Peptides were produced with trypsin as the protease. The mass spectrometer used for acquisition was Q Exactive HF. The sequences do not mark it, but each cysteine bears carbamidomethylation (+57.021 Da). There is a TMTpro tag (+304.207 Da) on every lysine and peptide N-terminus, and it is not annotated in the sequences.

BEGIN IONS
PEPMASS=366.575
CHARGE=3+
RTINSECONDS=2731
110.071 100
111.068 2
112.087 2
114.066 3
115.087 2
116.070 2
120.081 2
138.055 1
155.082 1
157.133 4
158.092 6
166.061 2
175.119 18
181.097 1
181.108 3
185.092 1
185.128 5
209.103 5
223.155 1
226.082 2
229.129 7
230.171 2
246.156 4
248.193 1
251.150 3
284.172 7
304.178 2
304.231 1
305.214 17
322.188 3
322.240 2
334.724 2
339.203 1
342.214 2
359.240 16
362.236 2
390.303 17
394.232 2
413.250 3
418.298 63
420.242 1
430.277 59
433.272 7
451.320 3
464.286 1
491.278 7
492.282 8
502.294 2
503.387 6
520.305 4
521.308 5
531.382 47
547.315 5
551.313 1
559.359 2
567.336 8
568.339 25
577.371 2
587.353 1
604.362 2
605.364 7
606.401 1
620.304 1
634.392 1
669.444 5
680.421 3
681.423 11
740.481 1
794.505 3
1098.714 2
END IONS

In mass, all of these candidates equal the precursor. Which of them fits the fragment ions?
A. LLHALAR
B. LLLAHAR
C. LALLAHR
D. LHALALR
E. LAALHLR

Candidate A.

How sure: very strong
Fragment ions:
Imm-H	110.071
b1	418.298
y4	430.277
b2	531.382
y1	175.119
whole tag	305.214
a1	390.303
y3	359.240
y5	567.336
y2-NH3	229.129
y5(2+)	284.172
a2	503.387
y1-NH3	158.092
internal-HA	209.103
internal-AL	185.128
y2	246.156
internal-AL-CO	157.133
internal-LH	251.150
y6	680.421
y4-NH3	413.250
internal-LHA	322.188
internal-HA-CO	181.108
y3-NH3	342.214
b3(2+)	334.724
Imm-R-NH3	112.087
internal-LH-CO	223.155